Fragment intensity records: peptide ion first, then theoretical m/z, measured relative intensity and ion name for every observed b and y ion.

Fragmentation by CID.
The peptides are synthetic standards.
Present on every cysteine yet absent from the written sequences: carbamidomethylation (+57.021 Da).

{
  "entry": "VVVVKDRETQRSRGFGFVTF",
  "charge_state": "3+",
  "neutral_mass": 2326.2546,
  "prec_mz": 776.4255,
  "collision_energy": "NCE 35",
  "m_z": [263.19, 267.13, 298.21, 320.71, 366.20, 397.28, 463.28, 509.26, 513.27, 513.80, 525.38, 570.29, 577.83, 587.31, 640.40, 651.34, 655.88, 699.40, 701.86, 717.36, 777.45, 796.50, 805.96, 844.44, 879.49, 901.95, 908.00, 925.55, 930.48, 966.00, 981.54, 1015.53, 1017.52, 1026.59, 1031.07, 1065.07, 1081.60, 1114.60, 1154.65, 1173.62, 1301.67, 1310.75, 1397.79, 1402.72, 1531.77],
  "abundance": [1, 6, 8, 1, 1, 3, 1, 1, 1, 1, 2, 1, 3, 3, 38, 3, 8, 2, 31, 2, 1, 4, 2, 100, 3, 4, 3, 19, 4, 5, 7, 4, 12, 3, 5, 12, 6, 1, 1, 1, 1, 1, 1, 1, 1],
  "ann": ["b5²⁺", "y2", "b3", "b6²⁺", "y3", "b4", "b8²⁺", "y9²⁺", "y4", "b9²⁺", "b5", "y5", "b10²⁺", "y10²⁺", "b6", "y11²⁺", "b11²⁺", "b12²⁺", "y12²⁺", "y6", "b13²⁺", "b7", "b14²⁺", "y14²⁺", "b15²⁺", "y15²⁺", "b16²⁺", "b8", "y8", "y16²⁺", "b17²⁺", "y17²⁺", "y9", "b9", "b18²⁺", "y18²⁺", "b19²⁺", "y19²⁺", "b10", "y10", "y11", "b11", "b12", "y12", "y13"]
}

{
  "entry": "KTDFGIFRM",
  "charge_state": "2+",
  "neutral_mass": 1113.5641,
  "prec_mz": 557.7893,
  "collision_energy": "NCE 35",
  "m_z": [230.15, 275.14, 306.16, 312.17, 345.18, 385.70, 405.21, 443.22, 453.23, 483.26, 549.27, 566.31, 623.33, 662.35, 770.40, 809.42, 885.43, 965.52, 986.48],
  "abundance": [5, 1, 4, 2, 21, 2, 1, 3, 19, 19, 95, 8, 47, 10, 83, 4, 66, 1, 100],
  "ann": ["b2", "b5²⁺", "y2", "y5²⁺", "b3", "y6²⁺", "b7²⁺", "y7²⁺", "y3", "b8²⁺", "b5", "y4", "y5", "b6", "y6", "b7", "y7", "b8", "y8"]
}

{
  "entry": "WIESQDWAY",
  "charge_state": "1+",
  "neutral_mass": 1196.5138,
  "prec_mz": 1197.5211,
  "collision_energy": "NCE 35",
  "m_z": [429.21, 439.20, 516.25, 554.22, 644.30, 682.28, 759.33, 769.32, 898.36, 945.41, 1011.44, 1016.45],
  "abundance": [5, 1, 2, 1, 12, 5, 26, 8, 8, 45, 1, 100],
  "ann": ["b3", "y3", "b4", "y4", "b5", "y5", "b6", "y6", "y7", "b7", "y8", "b8"]
}

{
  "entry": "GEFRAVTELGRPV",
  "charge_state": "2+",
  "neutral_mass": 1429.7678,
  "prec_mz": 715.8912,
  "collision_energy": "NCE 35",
  "m_z": [215.14, 334.14, 335.70, 371.24, 381.20, 386.22, 428.26, 471.27, 490.24, 502.26, 541.35, 549.32, 561.28, 608.83, 622.86, 657.35, 660.35, 670.39, 687.38, 761.39, 771.44, 870.50, 890.44, 941.54, 1003.52, 1060.54, 1097.64, 1216.64, 1313.70],
  "abundance": [1, 1, 1, 1, 1, 1, 2, 1, 2, 1, 11, 1, 1, 24, 100, 4, 2, 2, 1, 1, 6, 4, 10, 7, 3, 2, 1, 1, 1],
  "ann": ["y2", "b3", "y6²⁺", "y3", "b7²⁺", "y7²⁺", "y4", "y9²⁺", "b4", "b9²⁺", "y5", "y10²⁺", "b5", "b11²⁺", "y11²⁺", "b12²⁺", "b6", "y6", "y12²⁺", "b7", "y7", "y8", "b8", "y9", "b9", "b10", "y10", "b11", "b12"]
}

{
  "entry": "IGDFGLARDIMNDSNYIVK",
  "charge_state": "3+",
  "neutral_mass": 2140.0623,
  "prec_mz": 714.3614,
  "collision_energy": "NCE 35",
  "m_z": [246.18, 286.14, 359.27, 362.21, 415.73, 419.72, 433.21, 473.24, 476.74, 490.23, 522.33, 529.79, 542.26, 595.31, 598.80, 603.31, 636.37, 652.33, 656.32, 674.35, 723.40, 734.37, 753.36, 769.89, 810.38, 826.43, 830.45, 838.43, 854.94, 891.91, 928.47, 945.48, 948.45, 952.47, 985.99, 997.99, 1014.50, 1058.56, 1083.51, 1189.60, 1196.60, 1303.65, 1311.62, 1418.67, 1505.71, 1619.75, 1651.85, 1782.81],
  "abundance": [3, 10, 3, 1, 1, 1, 5, 9, 4, 5, 3, 16, 11, 7, 2, 9, 5, 9, 2, 3, 15, 15, 3, 30, 2, 25, 3, 19, 100, 7, 53, 11, 5, 44, 60, 9, 72, 13, 21, 5, 2, 1, 1, 1, 1, 1, 1, 1],
  "ann": ["y2", "b3", "y3", "y6²⁺", "b8²⁺", "y7²⁺", "b4", "b9²⁺", "y8²⁺", "b5", "y4", "b10²⁺", "y9²⁺", "b11²⁺", "y10²⁺", "b6", "y5", "b12²⁺", "y11²⁺", "b7", "y6", "y12²⁺", "b14²⁺", "y13²⁺", "b15²⁺", "y14²⁺", "b8", "y7", "y15²⁺", "b16²⁺", "y16²⁺", "b9", "b17²⁺", "y8", "y17²⁺", "b18²⁺", "y18²⁺", "b10", "y9", "b11", "y10", "b12", "y11", "b13", "b14", "b15", "y14", "b16"]
}

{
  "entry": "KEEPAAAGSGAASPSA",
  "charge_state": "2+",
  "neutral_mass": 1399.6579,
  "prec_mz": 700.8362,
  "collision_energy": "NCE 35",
  "m_z": [258.14, 274.14, 361.17, 387.19, 432.21, 484.24, 485.24, 503.25, 520.75, 555.28, 560.27, 626.31, 647.30, 656.31, 754.37, 775.36, 841.41, 846.40, 898.43, 917.43, 969.46, 1014.49, 1040.50, 1127.53, 1143.53, 1224.59, 1272.57],
  "abundance": [2, 1, 1, 8, 1, 1, 2, 19, 1, 11, 1, 24, 50, 100, 1, 17, 1, 9, 25, 1, 1, 19, 1, 1, 3, 1, 1],
  "ann": ["b2", "y3", "y4", "b3", "y5", "b4", "b11²⁺", "y6", "b12²⁺", "b5", "y7", "b6", "y8", "b15²⁺", "b8", "y10", "b9", "y11", "b10", "y12", "b11", "y13", "b12", "b13", "y14", "b14", "y15"]
}

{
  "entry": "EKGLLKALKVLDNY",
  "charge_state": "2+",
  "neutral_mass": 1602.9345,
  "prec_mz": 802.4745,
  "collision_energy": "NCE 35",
  "m_z": [258.14, 296.12, 315.17, 411.15, 427.28, 428.25, 468.26, 491.33, 524.24, 532.31, 541.33, 588.85, 597.40, 623.30, 645.40, 654.92, 669.43, 673.91, 711.94, 737.95, 740.47, 751.40, 853.55, 864.48, 935.52, 981.65, 1063.61, 1080.71, 1176.70, 1193.80, 1289.78, 1308.82, 1346.80, 1422.87, 1474.90],
  "abundance": [11, 17, 3, 15, 1, 10, 3, 2, 25, 16, 21, 34, 24, 24, 3, 85, 32, 36, 80, 63, 20, 66, 57, 43, 83, 39, 100, 71, 51, 54, 7, 38, 25, 1, 1],
  "ann": ["b2", "y2", "b3", "y3", "b8²⁺", "b4", "y8²⁺", "b9²⁺", "y4", "y9²⁺", "b5", "y10²⁺", "b11²⁺", "y5", "y11²⁺", "b12²⁺", "b6", "y12²⁺", "b13²⁺", "y13²⁺", "b7", "y6", "b8", "y7", "y8", "b9", "y9", "b10", "y10", "b11", "y11", "b12", "y12", "b13", "y13"]
}

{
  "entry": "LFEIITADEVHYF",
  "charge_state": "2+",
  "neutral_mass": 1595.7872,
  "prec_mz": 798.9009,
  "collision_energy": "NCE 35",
  "m_z": [261.16, 329.15, 390.20, 405.18, 466.21, 491.22, 503.29, 547.76, 565.28, 604.30, 616.37, 634.83, 668.82, 694.32, 716.36, 717.42, 742.36, 788.46, 809.35, 880.38, 903.48, 981.43, 1032.52, 1094.52, 1131.59, 1207.60, 1268.65, 1336.64, 1431.72, 1483.71],
  "abundance": [8, 6, 24, 1, 24, 1, 33, 1, 9, 5, 25, 5, 2, 15, 15, 18, 2, 7, 32, 48, 7, 100, 7, 56, 14, 15, 10, 12, 1, 1],
  "ann": ["b2", "y2", "b3", "y6²⁺", "y3", "y8²⁺", "b4", "y9²⁺", "y4", "y10²⁺", "b5", "b11²⁺", "y11²⁺", "y5", "b12²⁺", "b6", "y12²⁺", "b7", "y6", "y7", "b8", "y8", "b9", "y9", "b10", "y10", "b11", "y11", "b12", "y12"]
}

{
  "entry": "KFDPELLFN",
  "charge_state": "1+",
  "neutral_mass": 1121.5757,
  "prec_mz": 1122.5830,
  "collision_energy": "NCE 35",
  "m_z": [391.20, 393.21, 488.25, 506.30, 617.29, 635.34, 730.38, 732.39, 843.46, 847.42, 990.53, 994.49],
  "abundance": [4, 1, 1, 2, 10, 1, 21, 61, 67, 3, 100, 2],
  "ann": ["b3", "y3", "b4", "y4", "b5", "y5", "b6", "y6", "b7", "y7", "b8", "y8"]
}